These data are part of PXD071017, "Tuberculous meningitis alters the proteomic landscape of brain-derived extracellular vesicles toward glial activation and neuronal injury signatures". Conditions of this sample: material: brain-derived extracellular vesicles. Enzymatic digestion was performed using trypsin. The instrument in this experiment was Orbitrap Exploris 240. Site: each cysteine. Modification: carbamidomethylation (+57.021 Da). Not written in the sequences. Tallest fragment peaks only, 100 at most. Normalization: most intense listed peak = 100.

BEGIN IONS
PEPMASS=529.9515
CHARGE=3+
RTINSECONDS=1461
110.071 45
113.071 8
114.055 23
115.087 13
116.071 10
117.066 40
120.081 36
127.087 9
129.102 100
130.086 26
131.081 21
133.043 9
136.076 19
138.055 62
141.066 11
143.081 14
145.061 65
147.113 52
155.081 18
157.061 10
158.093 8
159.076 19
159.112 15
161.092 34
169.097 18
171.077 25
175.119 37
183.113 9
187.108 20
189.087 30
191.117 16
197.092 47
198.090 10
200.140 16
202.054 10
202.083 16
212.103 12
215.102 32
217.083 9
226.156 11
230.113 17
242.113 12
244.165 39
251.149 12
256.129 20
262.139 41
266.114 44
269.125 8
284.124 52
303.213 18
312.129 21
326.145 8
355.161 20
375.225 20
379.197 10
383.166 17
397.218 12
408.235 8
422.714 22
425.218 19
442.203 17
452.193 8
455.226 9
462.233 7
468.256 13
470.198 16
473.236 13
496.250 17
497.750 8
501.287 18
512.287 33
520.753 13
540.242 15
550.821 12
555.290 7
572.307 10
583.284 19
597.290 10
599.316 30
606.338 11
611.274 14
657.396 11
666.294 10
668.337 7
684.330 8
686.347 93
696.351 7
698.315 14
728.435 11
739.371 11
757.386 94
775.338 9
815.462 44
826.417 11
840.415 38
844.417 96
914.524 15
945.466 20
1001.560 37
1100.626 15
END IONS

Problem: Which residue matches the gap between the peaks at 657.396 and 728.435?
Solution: The gap amounts to 71.039; the matching residue is alanine (A) at residue mass 71.037.

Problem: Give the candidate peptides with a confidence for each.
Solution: SGGGTQVSVSAKPSTPK
Estimated probability: 99%

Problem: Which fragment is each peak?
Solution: a(2) at 117.066 | y(1)-H2O at 129.102 | y(1)-NH3 at 130.086 | b(2) at 145.061 | y(1) at 147.113 | b(3) at 202.083 | y(2)-H2O at 226.156 | y(2) at 244.165 | y(8)++ at 408.235 | b(6)-H2O at 470.198 | y(10)++ at 501.287 | y(11)++ at 550.821 | y(12)-NH3++ at 606.338 | y(6) at 657.396 | y(7) at 728.435 | y(8) at 815.462 | y(9) at 914.524 | y(10) at 1001.560 | y(11) at 1100.626

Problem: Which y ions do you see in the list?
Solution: y1, y2, y6, y7, y8, y9, y10 and y11.

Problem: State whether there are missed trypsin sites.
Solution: Zero missed sites.

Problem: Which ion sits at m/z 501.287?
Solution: m/z 501.287 corresponds to y(10)++, i.e. the last 10 residues (SVSAKPSTPK), charge 2+.

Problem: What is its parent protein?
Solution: Tyrosine-protein phosphatase non-receptor type substrate 1 (G1U0I5), residues 191 to 207; it is shared, with other genes numbering 3.